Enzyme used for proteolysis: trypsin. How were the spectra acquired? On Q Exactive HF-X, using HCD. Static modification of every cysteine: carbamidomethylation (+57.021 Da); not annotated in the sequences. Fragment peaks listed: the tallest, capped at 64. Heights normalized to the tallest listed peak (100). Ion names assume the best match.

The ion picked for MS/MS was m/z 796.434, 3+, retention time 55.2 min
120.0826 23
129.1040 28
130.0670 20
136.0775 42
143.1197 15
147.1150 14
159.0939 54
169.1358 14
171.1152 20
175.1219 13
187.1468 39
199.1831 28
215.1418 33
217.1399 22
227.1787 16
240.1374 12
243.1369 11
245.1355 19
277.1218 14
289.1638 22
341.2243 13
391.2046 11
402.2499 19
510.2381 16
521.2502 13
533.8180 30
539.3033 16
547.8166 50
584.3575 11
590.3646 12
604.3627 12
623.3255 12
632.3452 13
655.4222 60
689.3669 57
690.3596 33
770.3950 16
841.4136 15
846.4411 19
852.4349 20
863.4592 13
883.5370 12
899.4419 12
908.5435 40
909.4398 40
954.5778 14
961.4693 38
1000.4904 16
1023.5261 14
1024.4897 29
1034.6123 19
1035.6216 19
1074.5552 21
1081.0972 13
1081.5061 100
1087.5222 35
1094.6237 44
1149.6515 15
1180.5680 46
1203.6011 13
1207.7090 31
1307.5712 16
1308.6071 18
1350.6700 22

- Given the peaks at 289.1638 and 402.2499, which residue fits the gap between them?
  gap=113.0861; residue=leucine or isoleucine (L/I); residue mass=113.0841

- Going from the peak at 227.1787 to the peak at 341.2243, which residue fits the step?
  The two peaks differ by 114.0456; this matches asparagine (N), residue mass 114.0429.

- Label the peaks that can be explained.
  175.12 y_1; 289.16 y_3; 402.25 y_4; 632.35 y_6; 689.37 y_7; 852.43 y_8; 909.44 y_9; 1024.49 y_10; 1081.51 y_11; 1180.57 y_12; 227.18 b_2; 341.22 b_3; 584.36 b_5; 908.54 b_8; 1094.62 b_9; 547.82 b_9 2+; 1207.71 b_10; 604.36 b_10 2+; 539.30 b_9-NH3 2+; 199.18 a_2; 143.12 internal IG-CO; 171.12 internal IG; 215.14 internal EI-CO; 243.14 internal EI; 136.08 imm Y; 159.09 imm W

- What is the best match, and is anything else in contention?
  ILNSRPINWLVGN(deam)GYGTEIGGR
Conf.: 99%
Alternatives: nothing close

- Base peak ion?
  m/z 1081.5061 is due to y_11, that is, the last 11 residues (GNGYGTEIGGR), charge 1+.

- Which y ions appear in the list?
  y1, y3, y4, y6, y7, y8, y9, y10, y11 and y12.

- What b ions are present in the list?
  b2, b3, b5, b8, b9 and b10.

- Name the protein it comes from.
  O-antigen ligase family protein (MX635_07985, A0AAW8R9I0, Carnobacterium divergens), residues 352 to 373; it is shared, with other genes numbering 1.